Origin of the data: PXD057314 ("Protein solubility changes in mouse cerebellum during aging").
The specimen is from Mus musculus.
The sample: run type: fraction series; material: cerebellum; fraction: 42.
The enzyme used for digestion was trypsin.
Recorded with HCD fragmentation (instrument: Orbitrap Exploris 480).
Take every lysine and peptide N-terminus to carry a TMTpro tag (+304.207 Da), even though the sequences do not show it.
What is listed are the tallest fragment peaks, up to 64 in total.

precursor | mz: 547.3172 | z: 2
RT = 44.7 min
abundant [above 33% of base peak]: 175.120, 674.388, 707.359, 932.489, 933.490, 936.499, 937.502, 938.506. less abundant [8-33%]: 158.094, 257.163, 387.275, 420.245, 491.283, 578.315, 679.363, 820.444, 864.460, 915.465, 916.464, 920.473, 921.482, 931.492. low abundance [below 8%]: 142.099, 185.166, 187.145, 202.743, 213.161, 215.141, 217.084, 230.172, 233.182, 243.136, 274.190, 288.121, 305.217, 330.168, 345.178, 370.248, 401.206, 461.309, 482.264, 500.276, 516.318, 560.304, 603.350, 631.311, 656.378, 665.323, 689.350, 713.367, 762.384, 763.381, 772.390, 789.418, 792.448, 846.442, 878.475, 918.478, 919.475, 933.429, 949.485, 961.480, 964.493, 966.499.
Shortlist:
1. DASELVR - firm
Modifications: only the fixed ones | Elemental formula: C40[13C]7H81N11[15N]2O16 | Monoisotopic mass: 1092.6100 Da | Precursor mass error: +9.0 ppm | Intensity explained: 49% | Bonds covered: 6 of 6 | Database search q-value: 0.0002 | From protein: NAD(P)H oxidoreductase RTN4IP1, mitochondrial (Rtn4ip1, Q924D0) | Residues: 239-245 | Species: Mus musculus | Precursor neutral mass: 1092.620 Da | Residues the ladder does not order: none
Peak assignments:
158.09,y1-NH3
175.12,y1
185.17,int. LV-CO
213.16,int. LV
215.14,int. EL-CO
217.08,int. SE
243.14,int. EL
257.16,y2-NH3
274.19,y2
288.12,int. ASE
305.22,intact tag
330.17,int. SEL
370.25,y3-NH3
387.28,y3
401.21,int. ASEL
420.25,b1
491.28,b2
516.32,y4
560.30,b3-H2O
578.32,b3
603.35,y5
656.38,y6-H2O
674.39,y6
679.36,a4
689.35,b4-H2O
707.36,b4
792.45,a5
820.44,b5